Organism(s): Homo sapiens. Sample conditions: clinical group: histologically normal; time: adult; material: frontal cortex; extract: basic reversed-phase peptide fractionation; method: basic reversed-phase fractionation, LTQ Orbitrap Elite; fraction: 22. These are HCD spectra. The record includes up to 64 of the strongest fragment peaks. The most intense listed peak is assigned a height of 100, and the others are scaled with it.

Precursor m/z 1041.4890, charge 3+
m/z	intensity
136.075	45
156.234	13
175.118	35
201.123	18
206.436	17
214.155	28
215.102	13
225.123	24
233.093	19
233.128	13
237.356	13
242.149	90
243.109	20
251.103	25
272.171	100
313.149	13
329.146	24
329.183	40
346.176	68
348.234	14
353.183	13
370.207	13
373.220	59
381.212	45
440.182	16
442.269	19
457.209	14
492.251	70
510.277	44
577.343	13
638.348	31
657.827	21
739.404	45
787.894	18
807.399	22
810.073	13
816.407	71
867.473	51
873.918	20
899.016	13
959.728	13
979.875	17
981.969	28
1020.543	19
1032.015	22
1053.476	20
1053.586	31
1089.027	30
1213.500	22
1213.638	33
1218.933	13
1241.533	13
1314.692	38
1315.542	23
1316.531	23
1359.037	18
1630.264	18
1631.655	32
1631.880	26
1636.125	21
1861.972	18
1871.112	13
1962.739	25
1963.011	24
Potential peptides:
1. YSLQIQNVDVTDDGPYTC(cam)SVQTQHTPR 90%
Monoisotopic mass: 3121.4411 Da; Bonds covered: 8 of 26; Protein: Neuronal growth regulator 1 (NEGR1, Q7Z3B1); Species: Homo sapiens; Observed mass: 3121.445 Da
Assignments: 175.118: y1, 272.171: y2, 373.220: y3, 510.277: y4, 638.348: y5, 657.827: y11++, 251.103: b2, 492.251: b4, 233.093: b2-H2O, 346.176: b3-H2O, 329.146: int. NVD, 329.183: int. SLQ, 370.207: int. QIQ, 442.269: int. SLQI, 136.075: Imm-Y